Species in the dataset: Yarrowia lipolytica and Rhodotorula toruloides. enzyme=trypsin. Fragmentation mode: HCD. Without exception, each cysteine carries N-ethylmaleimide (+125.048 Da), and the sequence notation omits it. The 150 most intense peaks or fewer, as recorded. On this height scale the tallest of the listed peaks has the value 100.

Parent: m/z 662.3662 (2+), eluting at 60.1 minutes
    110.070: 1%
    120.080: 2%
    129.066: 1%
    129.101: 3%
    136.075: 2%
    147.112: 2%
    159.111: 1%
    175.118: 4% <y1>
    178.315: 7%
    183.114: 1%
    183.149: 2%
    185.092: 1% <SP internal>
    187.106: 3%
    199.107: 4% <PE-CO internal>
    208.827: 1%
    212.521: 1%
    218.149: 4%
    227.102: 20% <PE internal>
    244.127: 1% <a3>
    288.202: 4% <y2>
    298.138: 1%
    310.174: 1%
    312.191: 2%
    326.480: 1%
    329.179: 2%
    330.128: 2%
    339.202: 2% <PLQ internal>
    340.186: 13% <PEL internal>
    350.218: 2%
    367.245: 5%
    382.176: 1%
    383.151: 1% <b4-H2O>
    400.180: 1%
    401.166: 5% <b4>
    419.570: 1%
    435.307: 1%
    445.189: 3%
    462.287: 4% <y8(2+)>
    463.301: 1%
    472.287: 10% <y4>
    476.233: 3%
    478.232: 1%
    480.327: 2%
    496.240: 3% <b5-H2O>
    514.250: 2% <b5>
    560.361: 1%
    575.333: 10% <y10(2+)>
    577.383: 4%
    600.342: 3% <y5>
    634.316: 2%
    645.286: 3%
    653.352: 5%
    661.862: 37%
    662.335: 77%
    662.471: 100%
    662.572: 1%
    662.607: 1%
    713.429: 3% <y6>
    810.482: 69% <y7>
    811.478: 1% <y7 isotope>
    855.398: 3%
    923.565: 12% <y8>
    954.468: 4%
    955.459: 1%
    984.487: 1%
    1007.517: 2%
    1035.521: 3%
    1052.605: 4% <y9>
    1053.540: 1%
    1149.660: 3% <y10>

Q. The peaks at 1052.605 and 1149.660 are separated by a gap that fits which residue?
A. Difference 97.055, in line with proline (P) (residue mass 97.053).

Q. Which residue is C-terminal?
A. Arginine [R].

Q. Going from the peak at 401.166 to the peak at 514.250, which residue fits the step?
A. The residue matching the gap of 113.084 is leucine or isoleucine (L/I), residue mass 113.084.

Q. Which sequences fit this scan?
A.
#1 SSPELPLQPSLR (secure, 99%)

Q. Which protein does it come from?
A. Arf GTPase activating protein (AAT19DRAFT_12444, A0A2T0AG95, Rhodotorula toruloides), residues 690 to 701; number of other genes with the same peptide: 1.

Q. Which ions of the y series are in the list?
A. y1, y2, y4, y5, y6, y7, y8, y9 and y10.

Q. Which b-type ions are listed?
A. b4 and b5.